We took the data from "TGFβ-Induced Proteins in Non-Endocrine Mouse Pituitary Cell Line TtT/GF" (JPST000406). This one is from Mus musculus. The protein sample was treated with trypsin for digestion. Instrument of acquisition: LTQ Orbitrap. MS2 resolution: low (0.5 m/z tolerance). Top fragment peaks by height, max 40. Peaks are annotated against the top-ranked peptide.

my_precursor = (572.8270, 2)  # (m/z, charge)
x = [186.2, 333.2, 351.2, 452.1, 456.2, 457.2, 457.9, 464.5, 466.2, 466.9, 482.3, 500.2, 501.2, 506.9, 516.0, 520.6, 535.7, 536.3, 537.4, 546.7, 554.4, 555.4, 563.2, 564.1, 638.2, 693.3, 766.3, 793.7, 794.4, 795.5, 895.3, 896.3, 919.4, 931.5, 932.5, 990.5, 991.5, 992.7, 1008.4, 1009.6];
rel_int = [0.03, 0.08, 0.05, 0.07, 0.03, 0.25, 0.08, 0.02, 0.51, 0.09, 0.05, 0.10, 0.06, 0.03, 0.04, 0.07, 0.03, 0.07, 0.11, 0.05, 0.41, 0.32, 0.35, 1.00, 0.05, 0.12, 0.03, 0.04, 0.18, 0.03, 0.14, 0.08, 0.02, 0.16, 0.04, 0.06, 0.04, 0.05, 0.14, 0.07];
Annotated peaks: [(693.3, "y7"), (794.4, "y8 +T"), (931.5, "y9 +H"), (466.2, "y9++"), (516.0, "y10++ +V"), (351.2, "b3 +NVH"), (452.1, "b4 +T"), (638.2, "b6 +GE"), (457.2, "y9-H2O++"), (333.2, "b3-H2O"), (186.2, "a2"), (564.1, "parent-H2O++"), (795.5, "y8 isotope"), (932.5, "y9 isotope")]
ID: NVHTGELAAVK[+6.0201] 0.99
Formula: C43[13C]6H83N15O16
Error: +4.4 ppm
Matched intensity: 50%
Bonds covered: 5 of 10
Neutral mass: 1143.639 Da